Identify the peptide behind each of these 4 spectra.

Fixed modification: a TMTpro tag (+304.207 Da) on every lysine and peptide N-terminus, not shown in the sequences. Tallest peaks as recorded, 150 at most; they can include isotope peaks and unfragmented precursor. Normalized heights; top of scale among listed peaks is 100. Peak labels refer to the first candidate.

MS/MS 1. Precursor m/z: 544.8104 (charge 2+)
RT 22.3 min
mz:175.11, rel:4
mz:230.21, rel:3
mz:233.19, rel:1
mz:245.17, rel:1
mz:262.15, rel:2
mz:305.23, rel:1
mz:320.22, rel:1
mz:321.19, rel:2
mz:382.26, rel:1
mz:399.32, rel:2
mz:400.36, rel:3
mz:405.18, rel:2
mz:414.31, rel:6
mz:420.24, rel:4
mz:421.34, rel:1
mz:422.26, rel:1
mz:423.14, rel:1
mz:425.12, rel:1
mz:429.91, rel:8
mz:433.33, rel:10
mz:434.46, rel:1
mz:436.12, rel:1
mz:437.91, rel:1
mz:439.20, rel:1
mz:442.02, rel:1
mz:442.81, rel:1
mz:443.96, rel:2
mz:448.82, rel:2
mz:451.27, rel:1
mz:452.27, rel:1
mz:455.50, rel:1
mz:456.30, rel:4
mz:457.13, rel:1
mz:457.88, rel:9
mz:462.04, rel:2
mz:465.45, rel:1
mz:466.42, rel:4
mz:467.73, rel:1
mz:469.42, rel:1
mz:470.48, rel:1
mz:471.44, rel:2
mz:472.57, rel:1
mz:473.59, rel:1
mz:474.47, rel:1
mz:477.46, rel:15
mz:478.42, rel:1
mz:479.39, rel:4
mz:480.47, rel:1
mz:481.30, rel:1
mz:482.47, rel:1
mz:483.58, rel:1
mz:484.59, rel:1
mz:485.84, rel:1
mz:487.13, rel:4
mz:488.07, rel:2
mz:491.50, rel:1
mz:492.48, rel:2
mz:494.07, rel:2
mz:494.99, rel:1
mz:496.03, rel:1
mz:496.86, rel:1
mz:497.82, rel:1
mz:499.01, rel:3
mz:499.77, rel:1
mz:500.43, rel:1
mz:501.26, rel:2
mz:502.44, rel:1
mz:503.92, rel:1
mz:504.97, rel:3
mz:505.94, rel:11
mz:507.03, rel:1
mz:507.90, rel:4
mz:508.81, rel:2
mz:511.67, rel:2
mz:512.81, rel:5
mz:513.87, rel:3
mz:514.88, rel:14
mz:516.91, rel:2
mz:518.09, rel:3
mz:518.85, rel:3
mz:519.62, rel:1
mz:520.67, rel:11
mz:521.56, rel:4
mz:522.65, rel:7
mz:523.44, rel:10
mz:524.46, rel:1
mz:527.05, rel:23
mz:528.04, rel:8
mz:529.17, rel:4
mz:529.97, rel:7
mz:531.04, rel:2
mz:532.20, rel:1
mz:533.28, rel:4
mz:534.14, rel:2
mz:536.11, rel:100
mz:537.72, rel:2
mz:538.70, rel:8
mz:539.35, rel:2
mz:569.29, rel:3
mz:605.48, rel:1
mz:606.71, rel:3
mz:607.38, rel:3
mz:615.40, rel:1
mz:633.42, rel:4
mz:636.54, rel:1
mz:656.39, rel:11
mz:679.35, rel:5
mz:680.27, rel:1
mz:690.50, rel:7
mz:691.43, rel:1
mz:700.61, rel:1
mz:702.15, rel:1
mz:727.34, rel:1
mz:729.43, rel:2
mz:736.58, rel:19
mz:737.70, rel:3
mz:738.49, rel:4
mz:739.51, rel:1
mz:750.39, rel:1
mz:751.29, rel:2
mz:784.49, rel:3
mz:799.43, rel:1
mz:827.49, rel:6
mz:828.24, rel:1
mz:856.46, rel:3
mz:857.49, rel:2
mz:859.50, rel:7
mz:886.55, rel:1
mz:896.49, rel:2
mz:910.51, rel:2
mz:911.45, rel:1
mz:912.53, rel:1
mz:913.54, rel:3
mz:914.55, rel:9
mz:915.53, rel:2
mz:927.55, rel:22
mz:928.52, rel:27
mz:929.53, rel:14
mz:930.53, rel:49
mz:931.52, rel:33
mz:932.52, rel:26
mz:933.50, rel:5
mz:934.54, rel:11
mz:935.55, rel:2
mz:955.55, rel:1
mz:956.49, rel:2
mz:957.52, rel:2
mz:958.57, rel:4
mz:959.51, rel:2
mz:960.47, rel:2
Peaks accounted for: y1 +R = 175.11 | y2 +S = 262.15 | y3 +H = 399.32 | y4 +G = 456.30 | y5 +L = 569.29 | y6 +S = 656.39 | b1 +Q = 433.33 | b3 +SL = 633.42 | b4 +G = 690.50 | b5 +H = 827.49 | b6 +S = 914.55 | b6²⁺ = 457.88 | precursor-H2O²⁺ = 536.11 | b1 M+1 = 434.46 | y4 M+1 = 457.13 | b4 M+1 = 691.43 | b6 M+1 = 915.53
Interpretation: QSLGHSR
Confidence: 95%

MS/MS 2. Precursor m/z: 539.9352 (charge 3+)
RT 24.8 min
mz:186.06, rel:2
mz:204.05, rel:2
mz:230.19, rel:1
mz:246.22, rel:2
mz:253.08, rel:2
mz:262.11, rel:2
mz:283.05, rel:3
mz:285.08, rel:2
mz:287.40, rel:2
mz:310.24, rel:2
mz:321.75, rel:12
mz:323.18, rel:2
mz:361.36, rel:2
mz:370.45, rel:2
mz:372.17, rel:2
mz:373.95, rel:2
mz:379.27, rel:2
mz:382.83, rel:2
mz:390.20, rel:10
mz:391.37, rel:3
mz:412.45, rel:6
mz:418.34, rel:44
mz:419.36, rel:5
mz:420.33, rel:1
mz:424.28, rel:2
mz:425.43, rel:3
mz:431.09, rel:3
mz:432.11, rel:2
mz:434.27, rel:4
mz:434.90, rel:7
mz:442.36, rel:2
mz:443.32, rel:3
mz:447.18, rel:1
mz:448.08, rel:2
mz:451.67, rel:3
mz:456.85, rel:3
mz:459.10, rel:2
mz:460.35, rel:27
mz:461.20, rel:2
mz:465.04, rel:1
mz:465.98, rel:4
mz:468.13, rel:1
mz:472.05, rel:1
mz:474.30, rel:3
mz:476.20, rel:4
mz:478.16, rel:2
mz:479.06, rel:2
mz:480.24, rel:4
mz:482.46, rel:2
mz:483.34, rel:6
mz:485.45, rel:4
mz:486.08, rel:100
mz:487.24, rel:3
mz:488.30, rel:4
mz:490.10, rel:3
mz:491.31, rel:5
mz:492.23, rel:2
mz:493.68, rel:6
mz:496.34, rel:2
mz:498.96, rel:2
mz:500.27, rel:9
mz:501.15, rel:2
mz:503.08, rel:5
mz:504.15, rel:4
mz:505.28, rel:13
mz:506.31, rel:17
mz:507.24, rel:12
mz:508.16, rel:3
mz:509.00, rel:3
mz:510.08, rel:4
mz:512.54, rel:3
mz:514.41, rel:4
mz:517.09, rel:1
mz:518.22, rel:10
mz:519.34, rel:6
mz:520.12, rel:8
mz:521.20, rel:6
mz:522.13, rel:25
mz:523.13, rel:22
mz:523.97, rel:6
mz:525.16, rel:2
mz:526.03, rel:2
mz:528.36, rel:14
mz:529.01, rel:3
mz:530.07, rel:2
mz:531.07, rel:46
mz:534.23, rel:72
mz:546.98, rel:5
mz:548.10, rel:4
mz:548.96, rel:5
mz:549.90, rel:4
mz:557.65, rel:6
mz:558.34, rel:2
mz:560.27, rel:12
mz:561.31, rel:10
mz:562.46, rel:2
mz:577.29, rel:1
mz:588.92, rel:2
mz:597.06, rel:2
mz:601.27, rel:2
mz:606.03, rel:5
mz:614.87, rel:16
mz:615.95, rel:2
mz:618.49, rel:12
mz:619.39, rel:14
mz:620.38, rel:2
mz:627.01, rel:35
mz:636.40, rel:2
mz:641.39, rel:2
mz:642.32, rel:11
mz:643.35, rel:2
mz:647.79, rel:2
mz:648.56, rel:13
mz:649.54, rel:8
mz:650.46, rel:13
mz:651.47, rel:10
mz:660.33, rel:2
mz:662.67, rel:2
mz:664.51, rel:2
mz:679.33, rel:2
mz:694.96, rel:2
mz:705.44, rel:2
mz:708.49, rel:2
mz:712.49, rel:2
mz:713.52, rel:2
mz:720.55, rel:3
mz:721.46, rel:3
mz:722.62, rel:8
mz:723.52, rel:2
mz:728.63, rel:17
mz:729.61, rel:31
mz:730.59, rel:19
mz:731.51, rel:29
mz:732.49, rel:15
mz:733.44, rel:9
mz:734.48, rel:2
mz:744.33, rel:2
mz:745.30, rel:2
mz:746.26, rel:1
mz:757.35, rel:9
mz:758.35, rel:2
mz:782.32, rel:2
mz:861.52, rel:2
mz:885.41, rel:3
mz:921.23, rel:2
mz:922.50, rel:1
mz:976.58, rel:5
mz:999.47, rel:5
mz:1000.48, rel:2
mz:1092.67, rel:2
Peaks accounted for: y3 +QSR = 390.20 | y4 +D = 505.28 | y5 +H = 642.32 | y5²⁺ = 321.75 | y6 +D = 757.35 | y7 +Q = 885.41 | y8 +N = 999.47 | y8²⁺ = 500.27 | b2 +NS = 506.31 | b3 +L = 619.39 | b6 +NQD = 976.58 | b8²⁺ +HD = 614.87 | precursor-H2O³⁺ = 534.23 | b3 M+1 = 620.38 | y5 M+1 = 643.35 | y6 M+1 = 758.35 | y8 M+1 = 1000.48
Interpretation: NSLNQDHDQSR
Confidence: 99%

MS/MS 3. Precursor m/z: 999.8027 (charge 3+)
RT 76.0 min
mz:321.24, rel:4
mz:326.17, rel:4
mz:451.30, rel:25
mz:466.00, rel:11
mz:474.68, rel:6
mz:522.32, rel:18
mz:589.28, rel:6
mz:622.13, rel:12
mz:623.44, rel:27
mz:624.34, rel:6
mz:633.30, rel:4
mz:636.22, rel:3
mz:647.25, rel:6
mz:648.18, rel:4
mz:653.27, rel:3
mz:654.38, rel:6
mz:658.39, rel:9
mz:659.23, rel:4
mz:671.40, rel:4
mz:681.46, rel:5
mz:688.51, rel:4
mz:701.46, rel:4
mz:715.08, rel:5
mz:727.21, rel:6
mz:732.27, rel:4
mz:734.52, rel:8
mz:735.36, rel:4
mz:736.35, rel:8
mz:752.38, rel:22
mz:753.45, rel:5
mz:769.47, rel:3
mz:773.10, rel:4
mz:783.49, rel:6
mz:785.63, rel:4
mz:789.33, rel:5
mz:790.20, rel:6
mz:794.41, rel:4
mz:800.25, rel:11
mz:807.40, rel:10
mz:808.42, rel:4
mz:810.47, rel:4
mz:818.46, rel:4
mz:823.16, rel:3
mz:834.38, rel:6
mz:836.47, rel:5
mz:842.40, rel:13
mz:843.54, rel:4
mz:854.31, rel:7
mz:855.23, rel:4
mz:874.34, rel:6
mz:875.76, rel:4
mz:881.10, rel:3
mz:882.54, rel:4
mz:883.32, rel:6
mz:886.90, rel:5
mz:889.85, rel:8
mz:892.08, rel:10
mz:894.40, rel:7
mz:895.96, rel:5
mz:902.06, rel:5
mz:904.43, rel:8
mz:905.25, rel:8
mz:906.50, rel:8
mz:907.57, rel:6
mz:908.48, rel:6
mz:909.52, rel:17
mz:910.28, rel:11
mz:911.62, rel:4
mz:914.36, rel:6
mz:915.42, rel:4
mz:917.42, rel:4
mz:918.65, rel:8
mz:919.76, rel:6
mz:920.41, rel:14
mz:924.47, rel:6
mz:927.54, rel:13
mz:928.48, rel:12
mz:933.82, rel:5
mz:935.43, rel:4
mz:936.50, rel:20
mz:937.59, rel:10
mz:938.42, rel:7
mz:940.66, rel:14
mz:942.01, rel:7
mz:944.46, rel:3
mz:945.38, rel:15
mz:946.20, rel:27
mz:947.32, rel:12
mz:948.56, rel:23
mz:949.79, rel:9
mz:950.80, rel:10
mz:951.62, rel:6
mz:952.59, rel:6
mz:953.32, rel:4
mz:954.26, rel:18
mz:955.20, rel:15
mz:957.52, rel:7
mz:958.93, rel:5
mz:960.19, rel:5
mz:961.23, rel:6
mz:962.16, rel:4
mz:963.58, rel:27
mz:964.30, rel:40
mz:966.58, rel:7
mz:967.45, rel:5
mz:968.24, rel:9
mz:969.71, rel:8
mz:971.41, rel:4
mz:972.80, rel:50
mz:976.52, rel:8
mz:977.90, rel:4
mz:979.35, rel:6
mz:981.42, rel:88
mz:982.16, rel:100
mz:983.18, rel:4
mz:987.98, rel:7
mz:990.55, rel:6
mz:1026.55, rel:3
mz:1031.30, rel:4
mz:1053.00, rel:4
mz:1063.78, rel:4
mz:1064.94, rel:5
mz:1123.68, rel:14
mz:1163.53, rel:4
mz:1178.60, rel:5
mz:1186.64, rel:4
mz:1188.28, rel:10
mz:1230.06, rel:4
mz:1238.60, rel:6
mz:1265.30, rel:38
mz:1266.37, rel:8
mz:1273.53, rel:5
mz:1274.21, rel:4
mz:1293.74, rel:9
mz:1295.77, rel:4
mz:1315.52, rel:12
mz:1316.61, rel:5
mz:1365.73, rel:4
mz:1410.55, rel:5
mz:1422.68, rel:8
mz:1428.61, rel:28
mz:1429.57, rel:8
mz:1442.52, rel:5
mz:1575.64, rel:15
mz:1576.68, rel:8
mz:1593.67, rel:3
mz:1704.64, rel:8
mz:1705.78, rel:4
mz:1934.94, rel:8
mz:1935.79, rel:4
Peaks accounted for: y1 +K = 451.30 | y2 +A = 522.32 | y3 +T = 623.44 | y4 +E = 752.38 | y6 +PV = 948.56 | y8 +DD = 1178.60 | y9 +D = 1293.74 | y10 +E = 1422.68 | y13²⁺ +ELF = 906.50 | y14²⁺ +D = 964.30 | b3 +AYD = 654.38 | b5 +GM = 842.40 | b6 +D = 957.52 | b9 +NDE = 1315.52 | b9²⁺ = 658.39 | b10 +L = 1428.61 | b11 +F = 1575.64 | b12 +E = 1704.64 | b14²⁺ +DD = 968.24 | b17²⁺ +DPV = 1123.68 | b18²⁺ +E = 1188.28 | y4-H2O = 734.52 | b20-H2O²⁺ = 1265.30 | y3 M+1 = 624.34 | y4 M+1 = 753.45 | b5 M+1 = 843.54 | b9 M+1 = 1316.61 | b10 M+1 = 1429.57 | b11 M+1 = 1576.68 | b12 M+1 = 1705.78
Interpretation: AYDGMDNDELFEDDDPVETAK
Confidence: 99%

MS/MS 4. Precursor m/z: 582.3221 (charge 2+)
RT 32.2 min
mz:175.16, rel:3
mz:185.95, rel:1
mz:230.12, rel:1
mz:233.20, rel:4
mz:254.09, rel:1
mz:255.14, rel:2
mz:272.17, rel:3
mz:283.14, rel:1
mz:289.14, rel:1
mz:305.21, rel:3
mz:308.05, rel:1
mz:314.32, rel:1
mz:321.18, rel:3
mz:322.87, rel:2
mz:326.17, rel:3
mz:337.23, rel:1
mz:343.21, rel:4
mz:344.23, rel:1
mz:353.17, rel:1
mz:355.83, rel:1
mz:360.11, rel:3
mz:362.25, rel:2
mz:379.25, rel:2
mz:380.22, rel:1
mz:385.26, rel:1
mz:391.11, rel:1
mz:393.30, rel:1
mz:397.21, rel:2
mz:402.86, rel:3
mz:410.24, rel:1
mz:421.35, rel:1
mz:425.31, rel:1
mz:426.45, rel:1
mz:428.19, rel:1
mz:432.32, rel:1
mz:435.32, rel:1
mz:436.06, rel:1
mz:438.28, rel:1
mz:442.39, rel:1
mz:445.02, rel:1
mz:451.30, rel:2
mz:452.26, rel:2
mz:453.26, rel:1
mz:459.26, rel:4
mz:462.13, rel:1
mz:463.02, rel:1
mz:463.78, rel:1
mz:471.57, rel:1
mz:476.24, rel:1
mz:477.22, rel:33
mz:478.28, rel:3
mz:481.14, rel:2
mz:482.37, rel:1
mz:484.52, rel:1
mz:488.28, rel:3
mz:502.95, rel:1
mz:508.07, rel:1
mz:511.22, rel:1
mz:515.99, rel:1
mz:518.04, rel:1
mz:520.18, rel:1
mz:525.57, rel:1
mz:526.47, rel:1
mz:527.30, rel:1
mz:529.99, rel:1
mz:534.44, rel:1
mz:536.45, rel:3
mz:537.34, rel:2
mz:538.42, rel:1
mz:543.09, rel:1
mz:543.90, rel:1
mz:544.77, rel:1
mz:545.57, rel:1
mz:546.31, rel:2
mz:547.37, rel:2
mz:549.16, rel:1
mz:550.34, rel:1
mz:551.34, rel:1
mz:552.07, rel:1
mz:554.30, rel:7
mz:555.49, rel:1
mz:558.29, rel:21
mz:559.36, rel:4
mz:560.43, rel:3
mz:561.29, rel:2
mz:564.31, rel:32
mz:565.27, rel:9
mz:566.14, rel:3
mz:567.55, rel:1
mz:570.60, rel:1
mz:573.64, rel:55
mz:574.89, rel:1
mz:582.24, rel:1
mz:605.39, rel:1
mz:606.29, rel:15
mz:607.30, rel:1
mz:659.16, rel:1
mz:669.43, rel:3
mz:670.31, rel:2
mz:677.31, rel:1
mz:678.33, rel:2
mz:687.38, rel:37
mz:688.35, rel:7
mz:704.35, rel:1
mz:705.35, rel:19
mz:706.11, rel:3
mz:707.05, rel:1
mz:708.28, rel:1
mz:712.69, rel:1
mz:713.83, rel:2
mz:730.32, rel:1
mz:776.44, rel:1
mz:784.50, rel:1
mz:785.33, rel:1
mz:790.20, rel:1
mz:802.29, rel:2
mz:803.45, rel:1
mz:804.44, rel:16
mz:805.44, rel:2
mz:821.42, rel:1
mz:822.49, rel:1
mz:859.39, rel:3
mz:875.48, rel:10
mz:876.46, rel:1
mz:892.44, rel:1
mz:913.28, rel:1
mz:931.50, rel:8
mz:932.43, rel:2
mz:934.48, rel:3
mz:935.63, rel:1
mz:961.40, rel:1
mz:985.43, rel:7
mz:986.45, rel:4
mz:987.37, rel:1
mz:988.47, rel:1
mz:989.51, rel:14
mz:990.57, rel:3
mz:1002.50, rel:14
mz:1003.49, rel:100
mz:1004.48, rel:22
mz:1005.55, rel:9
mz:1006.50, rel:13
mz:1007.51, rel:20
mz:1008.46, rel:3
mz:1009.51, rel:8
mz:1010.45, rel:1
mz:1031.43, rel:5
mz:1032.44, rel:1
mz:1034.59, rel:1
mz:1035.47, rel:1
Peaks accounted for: y1 +R = 175.16 | y3 +AN = 360.11 | y5 +VV = 558.29 | y6 +E = 687.38 | b1 +G = 362.25 | b2 +D = 477.22 | b3 +E = 606.29 | b4 +V = 705.35 | b5 +V = 804.44 | b6 +A = 875.48 | b7 +N = 989.51 | y2-NH3 = 272.17 | y3-NH3 = 343.21 | y6-H2O = 669.43 | precursor-H2O²⁺ = 573.64 | b2 M+1 = 478.28 | y5 M+1 = 559.36 | b3 M+1 = 607.30 | y6 M+1 = 688.35 | b5 M+1 = 805.44 | b6 M+1 = 876.46 | b7 M+1 = 990.57
Interpretation: GDEVVANR
Confidence: 99%

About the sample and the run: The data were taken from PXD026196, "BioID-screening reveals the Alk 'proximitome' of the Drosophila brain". The material is from Drosophila melanogaster. The study maps proteins in proximity to the receptor tyrosine kinase Alk in the Drosophila larval brain by in vivo proximity labelling with BirA*, TurboID and miniTurbo fused to endogenous Alk via CRISPR/Cas9 knock-in. Biotinylated proteins were enriched on streptavidin and quantified by multiplexed TMTpro LC-MS/MS against control brains. Streptavidin pull-down of biotinylated proteins from larval brains, on-bead LysC/trypsin digestion, TMTpro labelling, high-pH reversed-phase fractionation; nanoLC C18 on Orbitrap Fusion Lumos, data-dependent SPS-MS3 reporter quantitation. Experimental condition: material: larval brain; extract: streptavidin pull-down of biotinylated proteins. Proteolytic enzyme: trypsin. Fragmentation was carried out by CID, with Orbitrap Fusion Lumos as the instrument. Low-resolution MS/MS; allow 0.5 m/z on fragment masses.